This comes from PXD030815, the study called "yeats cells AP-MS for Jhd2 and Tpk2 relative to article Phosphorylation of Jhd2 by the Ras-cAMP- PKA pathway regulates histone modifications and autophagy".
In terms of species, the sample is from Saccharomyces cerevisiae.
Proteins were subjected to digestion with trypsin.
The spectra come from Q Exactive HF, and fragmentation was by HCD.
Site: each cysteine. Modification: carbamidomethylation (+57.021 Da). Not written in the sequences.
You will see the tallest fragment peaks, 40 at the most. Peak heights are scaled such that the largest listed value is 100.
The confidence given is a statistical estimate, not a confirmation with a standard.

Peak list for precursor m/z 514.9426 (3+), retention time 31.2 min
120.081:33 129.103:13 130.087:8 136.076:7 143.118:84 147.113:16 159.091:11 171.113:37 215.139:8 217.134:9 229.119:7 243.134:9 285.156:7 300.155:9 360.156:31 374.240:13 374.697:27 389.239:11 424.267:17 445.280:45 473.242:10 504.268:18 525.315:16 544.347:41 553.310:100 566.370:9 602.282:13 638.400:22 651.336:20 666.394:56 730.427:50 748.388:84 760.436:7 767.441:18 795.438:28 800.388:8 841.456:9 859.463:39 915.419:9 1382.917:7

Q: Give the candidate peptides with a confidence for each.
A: RPGLELEPFDLEK, high

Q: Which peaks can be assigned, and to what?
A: 120.081 -> immonium F, 129.103 -> y1-H2O, 130.087 -> y1-NH3, 143.118 -> int GL-CO, 147.113 -> y1, 171.113 -> int GL, 215.139 -> int LE-CO, 229.119 -> int DL, 243.134 -> int LE, 300.155 -> int GLE, 360.156 -> int PFD, 374.697 -> y6++, 389.239 -> y3, 424.267 -> b4, 473.242 -> int PFDL, 504.268 -> y4, 525.315 -> a5, 553.310 -> b5, 602.282 -> int PFDLE, 638.400 -> a6, 651.336 -> y5, 666.394 -> b6, 748.388 -> y6, 767.441 -> a7, 795.438 -> b7

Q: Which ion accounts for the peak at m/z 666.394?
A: m/z 666.394 corresponds to b6, i.e. the first 6 residues (RPGLEL), charge 1+.

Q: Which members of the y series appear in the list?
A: y1, y3, y4, y5 and y6.

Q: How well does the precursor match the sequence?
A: By calculation the m/z is 514.9436, which means an error of -1.9 ppm.